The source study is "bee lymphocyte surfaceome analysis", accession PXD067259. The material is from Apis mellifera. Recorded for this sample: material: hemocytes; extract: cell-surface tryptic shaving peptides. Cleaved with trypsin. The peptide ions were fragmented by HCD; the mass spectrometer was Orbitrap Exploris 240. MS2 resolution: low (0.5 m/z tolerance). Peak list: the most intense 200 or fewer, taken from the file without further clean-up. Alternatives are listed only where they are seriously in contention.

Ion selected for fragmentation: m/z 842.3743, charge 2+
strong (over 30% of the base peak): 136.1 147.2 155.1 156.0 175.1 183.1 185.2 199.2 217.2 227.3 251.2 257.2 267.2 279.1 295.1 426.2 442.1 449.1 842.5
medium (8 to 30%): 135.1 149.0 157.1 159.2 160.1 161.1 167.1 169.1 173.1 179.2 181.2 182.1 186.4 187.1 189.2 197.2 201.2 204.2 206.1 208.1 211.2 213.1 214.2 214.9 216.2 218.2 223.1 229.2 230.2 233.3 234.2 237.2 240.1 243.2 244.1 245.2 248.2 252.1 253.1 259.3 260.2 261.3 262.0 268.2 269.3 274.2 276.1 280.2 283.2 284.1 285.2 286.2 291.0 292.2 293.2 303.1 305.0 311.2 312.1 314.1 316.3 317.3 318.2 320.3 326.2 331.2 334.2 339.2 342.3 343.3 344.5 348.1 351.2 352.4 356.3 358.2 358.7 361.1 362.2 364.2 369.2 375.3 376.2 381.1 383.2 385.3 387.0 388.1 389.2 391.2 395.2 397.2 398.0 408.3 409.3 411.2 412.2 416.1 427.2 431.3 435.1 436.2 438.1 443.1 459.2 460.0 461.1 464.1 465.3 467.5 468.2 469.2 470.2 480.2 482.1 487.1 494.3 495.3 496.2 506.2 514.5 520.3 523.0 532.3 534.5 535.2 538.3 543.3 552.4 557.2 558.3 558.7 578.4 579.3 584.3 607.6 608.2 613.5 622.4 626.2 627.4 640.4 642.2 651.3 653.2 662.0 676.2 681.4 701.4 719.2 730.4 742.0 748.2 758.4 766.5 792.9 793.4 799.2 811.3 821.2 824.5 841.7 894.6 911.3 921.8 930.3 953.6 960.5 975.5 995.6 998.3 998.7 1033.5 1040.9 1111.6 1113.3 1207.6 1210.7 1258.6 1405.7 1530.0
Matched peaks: 147.2: y1+, 248.2: y2+, 362.2: y3+, 449.1: y4+, 911.3: y8+, 1111.6: y10+, 1258.6: y11+, 1405.7: y12+, 279.1: b2+, 426.2: b3+, 408.3: b3-H2O+, 251.2: a2+, 427.2: b3+ isotope
Assignment: MFFFLSSMDESNTK, probability 99%
PTMs: none | Calculated mass: 1682.7320 Da | Explained intensity: 12% | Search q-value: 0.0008 | From protein: Hexamerin 70c (Hex70c, A0A8U1C2Y4)